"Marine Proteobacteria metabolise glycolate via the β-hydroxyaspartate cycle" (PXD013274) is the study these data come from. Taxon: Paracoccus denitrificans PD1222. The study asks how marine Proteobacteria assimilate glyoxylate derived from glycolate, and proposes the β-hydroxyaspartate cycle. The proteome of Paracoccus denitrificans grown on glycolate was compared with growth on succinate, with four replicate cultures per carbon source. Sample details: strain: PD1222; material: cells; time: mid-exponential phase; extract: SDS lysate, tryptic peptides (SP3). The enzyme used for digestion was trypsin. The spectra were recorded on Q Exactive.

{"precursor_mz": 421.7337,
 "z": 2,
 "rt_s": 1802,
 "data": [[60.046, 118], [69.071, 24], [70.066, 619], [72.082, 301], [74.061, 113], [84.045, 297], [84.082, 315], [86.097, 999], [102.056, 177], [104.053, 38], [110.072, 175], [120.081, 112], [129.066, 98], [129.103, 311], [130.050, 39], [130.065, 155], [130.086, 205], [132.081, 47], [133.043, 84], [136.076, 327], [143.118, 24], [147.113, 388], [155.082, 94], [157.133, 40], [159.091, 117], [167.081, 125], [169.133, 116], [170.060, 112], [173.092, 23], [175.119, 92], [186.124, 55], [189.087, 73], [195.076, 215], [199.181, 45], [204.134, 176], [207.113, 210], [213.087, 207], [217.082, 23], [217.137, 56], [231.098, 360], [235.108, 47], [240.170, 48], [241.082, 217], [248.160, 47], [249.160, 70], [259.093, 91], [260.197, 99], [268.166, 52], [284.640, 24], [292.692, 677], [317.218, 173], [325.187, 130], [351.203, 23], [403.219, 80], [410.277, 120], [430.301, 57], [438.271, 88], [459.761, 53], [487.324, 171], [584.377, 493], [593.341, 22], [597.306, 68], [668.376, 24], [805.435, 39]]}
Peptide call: EEPGLGIK
Probability correct: 0.99
Also possible: none found
PTMs: none
Mass error: -2.0 ppm
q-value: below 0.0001
Protein match: Protease FtsH subunit HflC (Pden_3671, A1B894)
Protein positions: 46-53
Organism: Paracoccus denitrificans
Observed mass: 841.453 Da
Residues the ladder does not order: none
Peak labels: 147.113 = y1+; 260.197 = y2+; 317.218 = y3+; 430.301 = y4+; 487.324 = y5+; 584.377 = y6+; 292.692 = y6++; 259.093 = b2+; 129.103 = y1-H2O+; 130.086 = y1-NH3+; 241.082 = b2-H2O+; 102.056 = a1+; 231.098 = a2+; 155.082 = internal-PG; 268.166 = internal-PGL; 325.187 = internal-PGLG; 438.271 = internal-PGLGI; 70.066 = imm. P; 84.045 = imm. E-H2O; 84.082 = imm. K-NH3; 86.097 = imm. L/I